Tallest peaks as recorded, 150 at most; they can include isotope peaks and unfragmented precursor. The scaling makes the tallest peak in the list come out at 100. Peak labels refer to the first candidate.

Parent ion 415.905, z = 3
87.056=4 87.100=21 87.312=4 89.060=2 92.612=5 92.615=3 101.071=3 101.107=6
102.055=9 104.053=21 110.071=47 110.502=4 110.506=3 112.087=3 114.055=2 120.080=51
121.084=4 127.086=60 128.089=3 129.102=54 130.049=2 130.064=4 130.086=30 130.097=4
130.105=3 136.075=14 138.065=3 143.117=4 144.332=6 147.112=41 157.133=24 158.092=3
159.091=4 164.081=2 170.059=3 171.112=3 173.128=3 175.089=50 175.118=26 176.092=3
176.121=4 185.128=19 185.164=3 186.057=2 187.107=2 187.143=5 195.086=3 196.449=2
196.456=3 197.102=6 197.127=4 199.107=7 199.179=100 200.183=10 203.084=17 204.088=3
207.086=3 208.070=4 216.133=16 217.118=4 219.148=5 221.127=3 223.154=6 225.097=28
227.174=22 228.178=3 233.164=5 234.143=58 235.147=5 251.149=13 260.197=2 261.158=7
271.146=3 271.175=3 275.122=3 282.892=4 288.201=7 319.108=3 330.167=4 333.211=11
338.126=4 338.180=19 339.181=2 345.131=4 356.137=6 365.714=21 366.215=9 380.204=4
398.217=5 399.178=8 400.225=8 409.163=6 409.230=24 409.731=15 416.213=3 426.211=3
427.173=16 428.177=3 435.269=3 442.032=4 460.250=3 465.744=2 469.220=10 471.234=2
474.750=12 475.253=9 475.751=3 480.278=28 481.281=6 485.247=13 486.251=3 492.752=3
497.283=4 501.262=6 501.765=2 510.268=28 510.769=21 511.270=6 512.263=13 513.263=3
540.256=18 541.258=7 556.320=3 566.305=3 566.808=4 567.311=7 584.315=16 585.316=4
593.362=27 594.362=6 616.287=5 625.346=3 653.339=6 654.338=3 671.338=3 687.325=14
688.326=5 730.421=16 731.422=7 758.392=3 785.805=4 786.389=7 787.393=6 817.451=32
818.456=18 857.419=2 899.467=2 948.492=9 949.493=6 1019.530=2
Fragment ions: 147.112 (y1) | 234.143 (y2) | 333.211 (y3) | 480.278 (y4) | 593.362 (y5) | 730.421 (y6) | 365.714 (y6²⁺) | 817.451 (y7) | 409.230 (y7²⁺) | 948.492 (y8) | 474.750 (y8²⁺) | 1019.530 (y9) | 510.268 (y9²⁺) | 566.808 (y10²⁺) | 227.174 (b2) | 653.339 (b6) | 129.102 (y1-H2O) | 130.086 (y1-NH3) | 216.133 (y2-H2O) | 217.118 (y2-NH3) | 400.225 (y7-H2O²⁺) | 465.744 (y8-H2O²⁺) | 501.262 (y9-H2O²⁺) | 199.179 (a2) | 625.346 (a6) | 157.133 (int. LA-CO) | 175.089 (int. AM-CO) | 185.128 (int. LA) | 187.107 (int. VS) | 197.102 (int. SH-CO) | 203.084 (int. AM) | 207.086 (int. SH-H2O) | 223.154 (int. HI-CO) | 225.097 (int. SH) | 233.164 (int. IF-CO) | 251.149 (int. HI) | 261.158 (int. IF) | 338.126 (int. MSH-H2O) | 338.180 (int. SHI) | 356.137 (int. MSH) | 398.217 (int. HIF) | 427.173 (int. AMSH) | 469.220 (int. MSHI) | 485.247 (int. SHIF) | 497.283 (int. HIFV) | 101.107 (imm K) | 104.053 (imm M) | 110.071 (imm H) | 120.080 (imm F) | 121.084 (imm F M+1) | 176.092 (int. AM-CO M+1) | 200.183 (a2 M+1) | 204.088 (int. AM M+1) | 228.178 (b2 M+1) | 235.147 (y2 M+1) | 339.181 (int. SHI M+1) | 366.215 (y6²⁺ M+1) | 409.731 (y7²⁺ M+1) | 428.177 (int. AMSH M+1) | 475.253 (y8²⁺ M+1) | 475.751 (y8²⁺ M+2) | 481.281 (y4 M+1) | 486.251 (int. SHIF M+1) | 501.765 (y9-H2O²⁺ M+1) | 510.769 (y9²⁺ M+1) | 511.270 (y9²⁺ M+2) | 594.362 (y5 M+1) | 654.338 (b6 M+1) | 731.422 (y6 M+1) | 818.456 (y7 M+1) | 949.493 (y8 M+1)
Proposed peptide: LLAMSHIFVSK (confidence 99%)
Mods: none
Formula: C58H96N14O14S
Monoisotopic mass: 1244.6951 Da
Bond coverage: 10 of 10
Order not fixed by the main ion series: none

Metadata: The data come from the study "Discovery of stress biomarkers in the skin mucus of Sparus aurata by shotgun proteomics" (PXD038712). Organism(s): Sparus aurata. Experimental condition: material: skin mucus; treatment: repeated net-handling. Digestion of the proteins employed trypsin. Spectrometer: Q Exactive.